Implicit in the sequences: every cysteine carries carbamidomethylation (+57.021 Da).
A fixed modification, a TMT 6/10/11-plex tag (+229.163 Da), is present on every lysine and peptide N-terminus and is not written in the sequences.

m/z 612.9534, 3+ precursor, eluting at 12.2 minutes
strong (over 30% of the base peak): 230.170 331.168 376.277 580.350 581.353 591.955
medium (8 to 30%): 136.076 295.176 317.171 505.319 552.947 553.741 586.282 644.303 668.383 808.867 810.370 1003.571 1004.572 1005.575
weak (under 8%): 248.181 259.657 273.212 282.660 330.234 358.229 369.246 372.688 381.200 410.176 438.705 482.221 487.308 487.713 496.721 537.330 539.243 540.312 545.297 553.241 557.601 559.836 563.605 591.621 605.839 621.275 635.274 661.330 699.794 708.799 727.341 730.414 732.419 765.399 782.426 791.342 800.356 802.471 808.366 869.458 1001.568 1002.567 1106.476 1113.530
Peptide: RCDM[Oxidation]CSNYEK 0.99
Mods: oxidation on M4 | Molecular formula: C68[13C]8H123N19[15N]2O25S3 | Intensity explained: 32% | Protein's organism: Rattus norvegicus | Precursor neutral mass: 1835.838 Da
Matched peaks:
136.076,Imm-Y
230.170,whole tag
331.168,b3++
376.277,y1
487.308,y2-H2O
505.319,y2
591.621,precursor-CH4SO+++
644.303,b3-NH3
661.330,b3
668.383,y3
765.399,y4-NH3
782.426,y4
791.342,b4-NH3
808.366,b4
869.458,y5

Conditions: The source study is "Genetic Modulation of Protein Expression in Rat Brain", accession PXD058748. The origin of the sample is Rattus norvegicus. Sample details: material: whole brain. The proteins were cleaved with trypsin. How were the spectra acquired? On Orbitrap Fusion, using HCD.